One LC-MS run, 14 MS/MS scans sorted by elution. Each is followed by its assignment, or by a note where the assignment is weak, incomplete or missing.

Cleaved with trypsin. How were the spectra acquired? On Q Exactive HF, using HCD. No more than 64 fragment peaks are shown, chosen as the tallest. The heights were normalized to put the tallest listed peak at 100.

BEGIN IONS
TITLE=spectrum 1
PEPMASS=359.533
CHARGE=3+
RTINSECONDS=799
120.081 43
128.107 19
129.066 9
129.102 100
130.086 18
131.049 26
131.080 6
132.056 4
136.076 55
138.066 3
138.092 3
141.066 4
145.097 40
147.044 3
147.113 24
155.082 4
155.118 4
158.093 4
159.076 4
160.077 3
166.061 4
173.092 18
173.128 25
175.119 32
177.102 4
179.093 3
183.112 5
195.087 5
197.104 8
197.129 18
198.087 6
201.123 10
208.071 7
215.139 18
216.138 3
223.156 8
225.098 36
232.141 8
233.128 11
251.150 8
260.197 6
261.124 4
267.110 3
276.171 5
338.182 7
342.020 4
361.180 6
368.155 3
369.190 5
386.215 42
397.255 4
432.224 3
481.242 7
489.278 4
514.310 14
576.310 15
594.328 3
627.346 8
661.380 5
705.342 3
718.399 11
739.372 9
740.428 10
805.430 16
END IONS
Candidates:
1. VTASGFKPNR - near certain
Mods: none
Molecular formula: C47H77N15O14
Monoisotopic mass: 1075.5774 Da
Neutral mass: 1075.577 Da
Fragment assignments: imm. F = 120.081; y1-NH3 = 158.093; a2 = 173.128; y1 = 175.119; b2-H2O = 183.112; b2 = 201.123; y3-NH3 = 369.190; y3 = 386.215; y4 = 514.310; y5 = 661.380; y6 = 718.399; y7 = 805.430

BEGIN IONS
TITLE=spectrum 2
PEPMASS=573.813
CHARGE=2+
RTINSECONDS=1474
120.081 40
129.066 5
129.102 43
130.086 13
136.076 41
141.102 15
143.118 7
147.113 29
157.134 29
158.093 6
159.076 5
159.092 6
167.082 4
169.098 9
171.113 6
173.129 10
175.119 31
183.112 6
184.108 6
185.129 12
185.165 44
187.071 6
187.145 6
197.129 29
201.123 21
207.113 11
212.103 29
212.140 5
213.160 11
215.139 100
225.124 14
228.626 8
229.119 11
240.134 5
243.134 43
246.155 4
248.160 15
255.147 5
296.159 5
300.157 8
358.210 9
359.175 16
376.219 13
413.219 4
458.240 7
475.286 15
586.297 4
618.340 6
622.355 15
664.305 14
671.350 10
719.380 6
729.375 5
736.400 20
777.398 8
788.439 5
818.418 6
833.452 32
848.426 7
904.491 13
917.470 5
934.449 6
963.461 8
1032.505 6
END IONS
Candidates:
1. ELAPNFVQTK - near certain
Mods: none
Molecular formula: C52H83N13O16
Monoisotopic mass: 1145.6081 Da
Neutral mass: 1145.611 Da
Fragment assignments: imm. F = 120.081; y1-H2O = 129.102; y1-NH3 = 130.086; int AP-CO = 141.102; y1 = 147.113; int LA-CO = 157.134; int AP = 169.098; int PN-CO = 184.108; int LA = 185.129; int PN = 212.103; a2 = 215.139; b2-H2O = 225.124; b2 = 243.134; y2 = 248.160; b3-H2O = 296.159; y3-H2O = 358.210; int PNF = 359.175; y3 = 376.219; int PNFV = 458.240; y4 = 475.286; int PNFVQ = 586.297; y5 = 622.355; y6-NH3 = 719.380; y6 = 736.400; y7 = 833.452; y8 = 904.491

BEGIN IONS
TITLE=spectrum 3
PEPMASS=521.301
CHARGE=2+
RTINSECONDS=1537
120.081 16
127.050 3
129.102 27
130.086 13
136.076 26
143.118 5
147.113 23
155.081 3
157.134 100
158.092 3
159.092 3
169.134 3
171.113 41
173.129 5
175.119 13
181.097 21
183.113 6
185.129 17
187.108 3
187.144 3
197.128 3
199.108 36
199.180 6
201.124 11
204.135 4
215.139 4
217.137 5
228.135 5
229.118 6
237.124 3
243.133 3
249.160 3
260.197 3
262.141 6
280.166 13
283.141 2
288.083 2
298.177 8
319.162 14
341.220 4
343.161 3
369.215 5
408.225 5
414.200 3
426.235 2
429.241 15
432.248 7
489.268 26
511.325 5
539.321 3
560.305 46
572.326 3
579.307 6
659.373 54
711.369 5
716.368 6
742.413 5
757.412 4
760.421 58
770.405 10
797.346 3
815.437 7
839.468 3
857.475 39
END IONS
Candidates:
1. AIPTVAGLGDK - near certain
Mods: none
Molecular formula: C46H80N12O15
Monoisotopic mass: 1040.5866 Da
Neutral mass: 1040.587 Da
Fragment assignments: y1-H2O = 129.102; y1-NH3 = 130.086; int VA-CO = 143.118; y1 = 147.113; a2 = 157.134; int VA = 171.113; int TV-CO = 173.129; int PT-H2O = 181.097; int TV-H2O = 183.113; b2 = 185.129; int PT = 199.108; int TV = 201.124; int VAG = 228.135; y2 = 262.141; int PTV-H2O = 280.166; int PTV = 298.177; y3 = 319.162; int VAGL = 341.220; int GLGD = 343.161; int PTVA = 369.215; int PTVAG = 426.235; y9(2+) = 429.241; y4 = 432.248; y5 = 489.268; int PTVAGL = 539.321; y6 = 560.305; y7 = 659.373; y8-H2O = 742.413; y8 = 760.421; y9-H2O = 839.468; y9 = 857.475

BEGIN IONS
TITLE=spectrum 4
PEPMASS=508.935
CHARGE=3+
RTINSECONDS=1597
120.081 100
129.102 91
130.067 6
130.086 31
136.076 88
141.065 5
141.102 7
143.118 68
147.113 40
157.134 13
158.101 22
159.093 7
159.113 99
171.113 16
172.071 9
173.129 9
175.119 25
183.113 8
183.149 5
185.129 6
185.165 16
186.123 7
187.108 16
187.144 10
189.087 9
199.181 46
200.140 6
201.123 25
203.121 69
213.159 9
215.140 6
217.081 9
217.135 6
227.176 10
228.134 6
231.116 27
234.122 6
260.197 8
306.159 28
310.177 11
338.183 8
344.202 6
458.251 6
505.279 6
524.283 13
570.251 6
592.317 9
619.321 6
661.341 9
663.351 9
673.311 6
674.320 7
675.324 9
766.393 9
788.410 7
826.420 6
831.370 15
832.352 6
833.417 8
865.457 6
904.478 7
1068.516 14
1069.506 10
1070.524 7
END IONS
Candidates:
1. MVLIGGGAYAGEMKK - very likely
Mods: none
Molecular formula: C67H113N17O19S2
Monoisotopic mass: 1523.7840 Da
Neutral mass: 1523.783 Da
Fragment assignments: y1-H2O = 129.102; y1-NH3 = 130.086; imm. Y = 136.076; y1 = 147.113; int GGG = 172.071; a2 = 203.121; int IGG = 228.134; b2 = 231.116; b3 = 344.202; y5 = 592.317; y6 = 663.351; y7 = 826.420; y11 = 1068.516

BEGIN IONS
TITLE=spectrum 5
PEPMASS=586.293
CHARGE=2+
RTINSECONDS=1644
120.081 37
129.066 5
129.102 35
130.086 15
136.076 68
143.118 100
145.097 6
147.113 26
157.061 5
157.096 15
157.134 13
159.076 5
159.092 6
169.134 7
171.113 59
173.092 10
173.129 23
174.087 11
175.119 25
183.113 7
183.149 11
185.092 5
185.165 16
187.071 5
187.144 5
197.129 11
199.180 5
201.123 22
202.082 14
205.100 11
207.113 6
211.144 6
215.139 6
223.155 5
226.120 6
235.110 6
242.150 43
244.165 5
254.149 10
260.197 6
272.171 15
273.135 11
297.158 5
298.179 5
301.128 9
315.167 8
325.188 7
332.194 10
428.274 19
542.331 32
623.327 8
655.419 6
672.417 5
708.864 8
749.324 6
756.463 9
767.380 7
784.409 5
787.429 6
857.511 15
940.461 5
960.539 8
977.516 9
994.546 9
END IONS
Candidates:
1. HYFSVDYLK - likely
Neutral mass: 1170.571 Da
Fragment assignments: imm. F = 120.081; y1-H2O = 129.102; y1-NH3 = 130.086; imm. Y = 136.076; y1 = 147.113; y2 = 260.197; a2 = 273.135; b2 = 301.128; b6 = 749.324

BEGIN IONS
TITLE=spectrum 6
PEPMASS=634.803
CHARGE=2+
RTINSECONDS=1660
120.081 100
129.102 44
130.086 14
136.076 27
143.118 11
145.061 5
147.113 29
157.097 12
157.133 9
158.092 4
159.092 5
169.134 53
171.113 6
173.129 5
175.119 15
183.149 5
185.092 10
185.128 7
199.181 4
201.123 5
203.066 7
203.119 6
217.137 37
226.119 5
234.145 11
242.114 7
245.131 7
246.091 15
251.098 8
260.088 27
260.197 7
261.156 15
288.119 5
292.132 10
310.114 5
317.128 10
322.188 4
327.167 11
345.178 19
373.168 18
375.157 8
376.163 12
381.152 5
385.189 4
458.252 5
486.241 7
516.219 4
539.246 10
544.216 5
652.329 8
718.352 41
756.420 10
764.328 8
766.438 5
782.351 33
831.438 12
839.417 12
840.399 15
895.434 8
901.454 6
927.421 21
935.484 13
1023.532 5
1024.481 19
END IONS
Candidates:
1. LMPSGMLYDNK - near certain
Mods: none
Molecular formula: C55H89N13O17S2
Monoisotopic mass: 1267.5941 Da
Neutral mass: 1267.591 Da
Fragment assignments: y1-H2O = 129.102; y1-NH3 = 130.086; imm. Y = 136.076; y1 = 147.113; a2 = 217.137; int PSG = 242.114; b2 = 245.131; y2 = 261.156; b5 = 486.241; y4 = 539.246; y5 = 652.329; y7 = 840.399; y8 = 927.421; y9 = 1024.481

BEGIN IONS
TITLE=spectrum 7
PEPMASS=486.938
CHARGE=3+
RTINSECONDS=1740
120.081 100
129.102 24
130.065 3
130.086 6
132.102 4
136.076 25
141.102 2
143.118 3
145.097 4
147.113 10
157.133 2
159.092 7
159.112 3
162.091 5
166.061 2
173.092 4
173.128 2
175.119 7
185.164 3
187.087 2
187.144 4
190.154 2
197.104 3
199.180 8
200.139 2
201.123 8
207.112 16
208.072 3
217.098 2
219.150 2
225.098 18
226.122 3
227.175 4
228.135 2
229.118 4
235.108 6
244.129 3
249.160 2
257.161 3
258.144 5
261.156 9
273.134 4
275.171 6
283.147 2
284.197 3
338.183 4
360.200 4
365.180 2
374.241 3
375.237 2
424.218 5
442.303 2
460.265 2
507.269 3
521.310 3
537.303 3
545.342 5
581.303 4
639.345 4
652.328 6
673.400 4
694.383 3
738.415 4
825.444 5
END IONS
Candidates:
1. SHIKDILDLYNK - near certain
Mods: none
Molecular formula: C66H107N17O20
Monoisotopic mass: 1457.7878 Da
Neutral mass: 1457.792 Da
Fragment assignments: y1-H2O = 129.102; y1-NH3 = 130.086; imm. Y = 136.076; y1 = 147.113; a2 = 197.104; b2 = 225.098; y2-NH3 = 244.129; y2 = 261.156; b3 = 338.183; y3 = 424.218; y4 = 537.303; b5 = 581.303; y5 = 652.328; b6 = 694.383

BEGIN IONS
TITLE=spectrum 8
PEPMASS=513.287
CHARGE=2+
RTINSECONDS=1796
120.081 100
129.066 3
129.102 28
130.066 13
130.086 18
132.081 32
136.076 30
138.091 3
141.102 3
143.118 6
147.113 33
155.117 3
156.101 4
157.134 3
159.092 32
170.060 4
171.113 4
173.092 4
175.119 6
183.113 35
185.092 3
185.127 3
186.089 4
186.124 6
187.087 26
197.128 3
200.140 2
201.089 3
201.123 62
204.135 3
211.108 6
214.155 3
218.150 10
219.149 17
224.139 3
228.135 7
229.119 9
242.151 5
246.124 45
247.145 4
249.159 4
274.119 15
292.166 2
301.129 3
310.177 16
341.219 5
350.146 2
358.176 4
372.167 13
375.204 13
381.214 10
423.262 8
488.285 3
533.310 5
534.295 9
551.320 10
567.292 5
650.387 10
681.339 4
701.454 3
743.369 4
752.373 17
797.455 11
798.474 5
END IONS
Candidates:
1. EVFVQLYK - near certain
Mods: none
Molecular formula: C50H76N10O13
Monoisotopic mass: 1024.5593 Da
Neutral mass: 1024.559 Da
Fragment assignments: imm. F = 120.081; y1-H2O = 129.102; y1-NH3 = 130.086; imm. Y = 136.076; y1 = 147.113; int VQ-CO = 200.140; a2 = 201.123; b2-H2O = 211.108; int QL-CO = 214.155; int VF-CO = 219.149; int VQ = 228.135; b2 = 229.119; int QL = 242.151; int VF = 247.145; y2-H2O = 292.166; y2 = 310.177; int VQL = 341.219; b3-H2O = 358.176; int FVQ = 375.204; y3 = 423.262; int FVQL = 488.285; y4-H2O = 533.310; y4-NH3 = 534.295; y4 = 551.320; y5 = 650.387; y6 = 797.455

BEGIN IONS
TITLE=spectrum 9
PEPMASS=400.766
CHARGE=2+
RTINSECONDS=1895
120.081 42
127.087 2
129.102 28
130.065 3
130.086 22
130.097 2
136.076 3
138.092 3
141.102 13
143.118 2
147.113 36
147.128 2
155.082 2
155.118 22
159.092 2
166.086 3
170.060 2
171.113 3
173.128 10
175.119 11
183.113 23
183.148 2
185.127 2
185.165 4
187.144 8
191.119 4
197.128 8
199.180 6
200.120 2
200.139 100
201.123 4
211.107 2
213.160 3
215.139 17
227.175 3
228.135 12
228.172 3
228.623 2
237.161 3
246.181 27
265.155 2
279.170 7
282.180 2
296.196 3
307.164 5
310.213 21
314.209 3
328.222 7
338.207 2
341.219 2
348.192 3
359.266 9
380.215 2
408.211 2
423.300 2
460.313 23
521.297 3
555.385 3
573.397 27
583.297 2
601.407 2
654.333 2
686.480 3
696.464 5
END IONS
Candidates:
1. NLLTLVK - very likely
Mods: none
Molecular formula: C37H69N9O10
Monoisotopic mass: 799.5167 Da
Neutral mass: 799.517 Da
Fragment assignments: y1-H2O = 129.102; y1-NH3 = 130.086; y1 = 147.113; int LV-CO = 185.165; int LT-CO = 187.144; int LT-H2O = 197.128; int LL-CO = 199.180; a2 = 200.139; b2-NH3 = 211.107; int LV = 213.160; int LT = 215.139; int LL = 227.175; b2 = 228.135; y2-H2O = 228.172; y2 = 246.181; int TLV-H2O = 296.196; int LLT-H2O = 310.213; int TLV = 314.209; int LLT = 328.222; b3 = 341.219; y3 = 359.266; y4 = 460.313; y5-H2O = 555.385; y5 = 573.397; y6 = 686.480

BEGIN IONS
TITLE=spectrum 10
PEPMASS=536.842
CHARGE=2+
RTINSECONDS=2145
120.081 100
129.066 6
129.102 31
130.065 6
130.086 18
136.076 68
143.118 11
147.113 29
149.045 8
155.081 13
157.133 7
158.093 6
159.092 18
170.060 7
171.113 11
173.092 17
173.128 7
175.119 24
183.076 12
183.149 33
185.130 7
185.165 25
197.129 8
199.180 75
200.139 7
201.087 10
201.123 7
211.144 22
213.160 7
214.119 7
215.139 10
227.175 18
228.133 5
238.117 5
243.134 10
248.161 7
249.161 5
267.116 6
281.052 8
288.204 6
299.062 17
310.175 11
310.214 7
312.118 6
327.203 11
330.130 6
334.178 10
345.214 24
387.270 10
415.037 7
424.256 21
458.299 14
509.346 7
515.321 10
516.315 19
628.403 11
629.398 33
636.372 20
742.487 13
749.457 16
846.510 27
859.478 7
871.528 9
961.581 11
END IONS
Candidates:
1. IIPLVNIYK - very likely
Mods: none
Molecular formula: C53H89N11O12
Monoisotopic mass: 1071.6692 Da
Neutral mass: 1071.669 Da
Fragment assignments: y1-H2O = 129.102; y1-NH3 = 130.086; imm. Y = 136.076; y1 = 147.113; a2 = 199.180; b2 = 227.175; y2 = 310.175; int PLV = 310.214; int LVN = 327.203; int PLVN = 424.256; y5 = 636.372; y6 = 749.457; y7 = 846.510
Probable co-eluting peptide: IGYLLGLPTK (2+, m/z 537.83): b2 = 171.113; y2 = 248.161; b3 = 334.178; y3 = 345.214; y4 = 458.299; y5 = 515.321; y6 = 628.403

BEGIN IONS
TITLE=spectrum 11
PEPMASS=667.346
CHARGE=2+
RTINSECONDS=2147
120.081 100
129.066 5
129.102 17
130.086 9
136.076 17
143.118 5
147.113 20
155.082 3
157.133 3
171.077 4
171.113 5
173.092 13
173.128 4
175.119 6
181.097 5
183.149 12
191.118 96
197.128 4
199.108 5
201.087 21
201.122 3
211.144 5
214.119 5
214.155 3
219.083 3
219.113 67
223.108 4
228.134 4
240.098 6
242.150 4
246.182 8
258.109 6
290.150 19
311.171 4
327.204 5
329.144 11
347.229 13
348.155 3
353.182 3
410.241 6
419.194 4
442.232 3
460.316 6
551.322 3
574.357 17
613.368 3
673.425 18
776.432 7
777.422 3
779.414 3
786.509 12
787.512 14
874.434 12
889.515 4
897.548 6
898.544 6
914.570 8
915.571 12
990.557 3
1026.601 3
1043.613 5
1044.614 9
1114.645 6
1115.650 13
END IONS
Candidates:
1. DMPTIYEVPLR - likely
Neutral mass: 1332.677 Da
Fragment assignments: imm. Y = 136.076; y1 = 175.119; a2 = 219.083; y5 = 613.368; y6 = 776.432; y7 = 889.515; y8 = 990.557
Probable co-eluting peptide: AFAEQLVNLTVK (2+, m/z 666.88): y1 = 147.113; b2 = 219.113; y2 = 246.182; b3 = 290.150; y3 = 347.229; b4 = 419.194; y4 = 460.316; y5 = 574.357; y6 = 673.425; y7 = 786.509; y8 = 914.570; y9 = 1043.613; y10 = 1114.645

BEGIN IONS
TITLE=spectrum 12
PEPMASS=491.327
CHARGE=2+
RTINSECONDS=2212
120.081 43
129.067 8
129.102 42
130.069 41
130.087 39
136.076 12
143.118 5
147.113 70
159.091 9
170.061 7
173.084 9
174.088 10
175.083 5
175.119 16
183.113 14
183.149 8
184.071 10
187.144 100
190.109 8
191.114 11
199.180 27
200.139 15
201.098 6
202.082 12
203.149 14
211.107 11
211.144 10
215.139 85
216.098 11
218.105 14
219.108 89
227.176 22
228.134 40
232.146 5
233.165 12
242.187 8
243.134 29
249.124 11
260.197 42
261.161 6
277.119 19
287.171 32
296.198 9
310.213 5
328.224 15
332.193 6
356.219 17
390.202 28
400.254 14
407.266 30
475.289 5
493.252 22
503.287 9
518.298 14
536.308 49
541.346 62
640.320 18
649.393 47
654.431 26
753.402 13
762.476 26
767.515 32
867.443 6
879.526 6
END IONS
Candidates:
1. TLILPIVGR - likely
Neutral mass: 980.639 Da
Fragment assignments: y1 = 175.119; a2 = 187.144; b2 = 215.139; b3-H2O = 310.213; b3 = 328.224; y5 = 541.346; y6 = 654.431; y7 = 767.515

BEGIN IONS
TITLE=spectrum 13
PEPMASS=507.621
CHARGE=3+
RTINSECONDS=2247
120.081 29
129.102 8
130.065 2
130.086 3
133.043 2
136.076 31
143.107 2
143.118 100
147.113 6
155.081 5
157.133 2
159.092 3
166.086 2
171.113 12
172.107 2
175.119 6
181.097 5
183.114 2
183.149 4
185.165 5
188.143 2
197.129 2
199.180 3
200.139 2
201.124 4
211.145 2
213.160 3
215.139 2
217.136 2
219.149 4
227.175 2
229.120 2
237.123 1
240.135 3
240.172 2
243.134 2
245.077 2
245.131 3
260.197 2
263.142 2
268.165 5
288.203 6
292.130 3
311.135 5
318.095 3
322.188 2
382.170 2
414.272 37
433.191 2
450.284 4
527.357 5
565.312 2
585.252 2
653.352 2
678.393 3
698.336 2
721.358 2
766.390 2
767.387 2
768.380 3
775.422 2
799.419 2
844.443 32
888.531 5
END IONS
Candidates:
1. YQVLEPLLDFRK - likely
Neutral mass: 1519.841 Da
Fragment assignments: imm. F = 120.081; y1-H2O = 129.102; y1-NH3 = 130.086; imm. Y = 136.076; y1 = 147.113; y3-NH3(2+) = 217.136; b2 = 292.130; y3 = 450.284; y4 = 565.312; y5 = 678.393; y7 = 888.531

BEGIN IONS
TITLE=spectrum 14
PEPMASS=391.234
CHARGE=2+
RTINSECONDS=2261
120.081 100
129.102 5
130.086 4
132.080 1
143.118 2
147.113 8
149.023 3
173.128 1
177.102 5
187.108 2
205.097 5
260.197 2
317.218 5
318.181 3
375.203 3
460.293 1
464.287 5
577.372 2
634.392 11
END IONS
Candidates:
1. FGLFGLK - near certain
Mods: none
Molecular formula: C40H60N8O8
Monoisotopic mass: 780.4534 Da
Neutral mass: 780.453 Da
Fragment assignments: imm. F = 120.081; y1-H2O = 129.102; y1-NH3 = 130.086; y1 = 147.113; a2 = 177.102; b2 = 205.097; y2 = 260.197; y3 = 317.218; b3 = 318.181; int GLFG = 375.203; y4 = 464.287; y5 = 577.372; y6 = 634.392